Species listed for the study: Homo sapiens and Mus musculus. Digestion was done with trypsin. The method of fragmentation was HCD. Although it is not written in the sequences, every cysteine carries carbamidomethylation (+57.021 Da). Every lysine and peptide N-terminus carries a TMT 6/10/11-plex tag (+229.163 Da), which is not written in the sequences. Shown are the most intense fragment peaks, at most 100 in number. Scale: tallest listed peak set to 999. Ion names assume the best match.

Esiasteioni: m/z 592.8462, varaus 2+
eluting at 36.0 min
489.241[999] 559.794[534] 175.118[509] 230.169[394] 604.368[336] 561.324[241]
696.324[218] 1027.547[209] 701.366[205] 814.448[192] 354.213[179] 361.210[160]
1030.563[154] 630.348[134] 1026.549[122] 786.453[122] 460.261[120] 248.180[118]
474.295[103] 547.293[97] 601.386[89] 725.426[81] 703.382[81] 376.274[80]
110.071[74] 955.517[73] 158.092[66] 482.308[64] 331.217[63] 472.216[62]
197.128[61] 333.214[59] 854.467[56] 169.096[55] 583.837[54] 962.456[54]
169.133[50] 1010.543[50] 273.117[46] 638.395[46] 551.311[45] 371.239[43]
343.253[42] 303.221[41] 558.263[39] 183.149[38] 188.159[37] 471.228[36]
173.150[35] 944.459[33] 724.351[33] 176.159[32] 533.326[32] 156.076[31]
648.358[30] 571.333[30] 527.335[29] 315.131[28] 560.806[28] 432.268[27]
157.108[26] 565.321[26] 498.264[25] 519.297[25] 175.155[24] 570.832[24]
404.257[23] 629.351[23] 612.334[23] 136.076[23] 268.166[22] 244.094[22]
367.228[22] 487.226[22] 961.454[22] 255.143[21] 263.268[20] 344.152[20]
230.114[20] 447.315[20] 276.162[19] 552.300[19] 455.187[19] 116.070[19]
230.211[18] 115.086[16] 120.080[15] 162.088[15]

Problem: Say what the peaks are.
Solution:
175.118 y1+
371.239 y3+
638.395 y6+
725.426 y7+
854.467 y8+
331.217 b1+
460.261 b2+
547.293 b3+
701.366 b5+
814.448 b6+
157.108 y1-H2O+
158.092 y1-NH3+
354.213 y3-NH3+
303.221 a1+
432.268 a2+
519.297 a3+
786.453 a6+
583.837 p-H2O++
268.166 int PGI
230.169 tag ion

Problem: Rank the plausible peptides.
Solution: TESPGIPVR
Chance of being right: 98%

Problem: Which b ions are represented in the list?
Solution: b1, b2, b3, b5 and b6.

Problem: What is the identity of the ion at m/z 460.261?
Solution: m/z 460.261: b2+, the first 2 residues (TE), charge 1+.